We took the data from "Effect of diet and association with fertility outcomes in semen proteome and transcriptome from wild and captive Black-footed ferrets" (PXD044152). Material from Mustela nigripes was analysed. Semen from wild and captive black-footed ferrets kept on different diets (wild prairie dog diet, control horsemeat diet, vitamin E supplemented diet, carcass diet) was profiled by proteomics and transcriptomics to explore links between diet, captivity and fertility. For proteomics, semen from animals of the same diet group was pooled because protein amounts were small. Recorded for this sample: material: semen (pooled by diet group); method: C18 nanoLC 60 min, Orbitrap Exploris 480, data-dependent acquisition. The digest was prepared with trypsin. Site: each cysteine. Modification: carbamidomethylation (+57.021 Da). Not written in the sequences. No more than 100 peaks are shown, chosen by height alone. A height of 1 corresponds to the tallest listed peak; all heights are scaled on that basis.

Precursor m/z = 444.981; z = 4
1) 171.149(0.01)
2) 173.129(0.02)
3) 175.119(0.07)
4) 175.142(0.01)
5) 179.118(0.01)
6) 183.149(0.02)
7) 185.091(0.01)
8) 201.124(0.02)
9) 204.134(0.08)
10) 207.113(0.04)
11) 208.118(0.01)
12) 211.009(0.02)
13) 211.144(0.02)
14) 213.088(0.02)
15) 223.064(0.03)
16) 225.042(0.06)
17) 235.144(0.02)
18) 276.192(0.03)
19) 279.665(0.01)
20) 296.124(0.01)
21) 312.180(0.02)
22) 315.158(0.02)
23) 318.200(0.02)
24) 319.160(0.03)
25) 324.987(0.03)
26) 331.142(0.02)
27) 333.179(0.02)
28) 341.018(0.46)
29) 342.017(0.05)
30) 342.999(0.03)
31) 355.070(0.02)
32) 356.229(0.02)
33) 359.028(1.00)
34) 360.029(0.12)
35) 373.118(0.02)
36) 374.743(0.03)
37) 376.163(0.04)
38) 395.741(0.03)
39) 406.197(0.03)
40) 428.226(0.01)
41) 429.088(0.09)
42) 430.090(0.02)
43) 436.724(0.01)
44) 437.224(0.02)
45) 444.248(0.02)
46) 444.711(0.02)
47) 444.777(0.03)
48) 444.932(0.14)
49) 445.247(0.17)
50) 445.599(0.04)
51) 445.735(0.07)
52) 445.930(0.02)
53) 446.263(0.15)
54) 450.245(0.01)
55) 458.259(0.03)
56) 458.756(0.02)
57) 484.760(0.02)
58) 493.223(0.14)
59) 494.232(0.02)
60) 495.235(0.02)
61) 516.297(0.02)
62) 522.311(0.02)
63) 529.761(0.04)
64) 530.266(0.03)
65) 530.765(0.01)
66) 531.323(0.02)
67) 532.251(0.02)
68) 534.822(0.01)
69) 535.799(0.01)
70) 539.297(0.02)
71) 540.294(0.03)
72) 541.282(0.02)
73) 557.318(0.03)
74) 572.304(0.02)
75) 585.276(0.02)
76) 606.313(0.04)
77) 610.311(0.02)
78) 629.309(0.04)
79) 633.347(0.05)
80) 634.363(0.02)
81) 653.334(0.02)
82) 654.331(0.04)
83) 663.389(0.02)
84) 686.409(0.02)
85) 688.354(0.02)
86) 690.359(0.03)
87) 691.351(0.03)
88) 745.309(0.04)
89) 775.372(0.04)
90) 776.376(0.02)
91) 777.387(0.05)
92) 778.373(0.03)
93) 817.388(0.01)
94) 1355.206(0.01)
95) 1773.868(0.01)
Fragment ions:
204.13 y(2) +GK
319.16 y(3) +D
406.20 y(4) +S
493.22 y(5) +S
606.31 y(6) +I
610.31 y(11)++
775.37 y(15)++
356.23 b(4)
686.41 b(7) +MAK
529.76 b(10)++ +PDC
211.14 b(2)-NH3
540.29 b(6)-H2O
541.28 b(6)-NH3
778.37 b(15)-H2O++
530.27 b(10)++ iso1
530.77 b(10)++ iso2
Possible sequences:
#1 KVGAMAKPDCIISSDGK (0.99)
Modified residues: only the fixed ones
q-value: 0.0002
Neutral mass: 1775.895 Da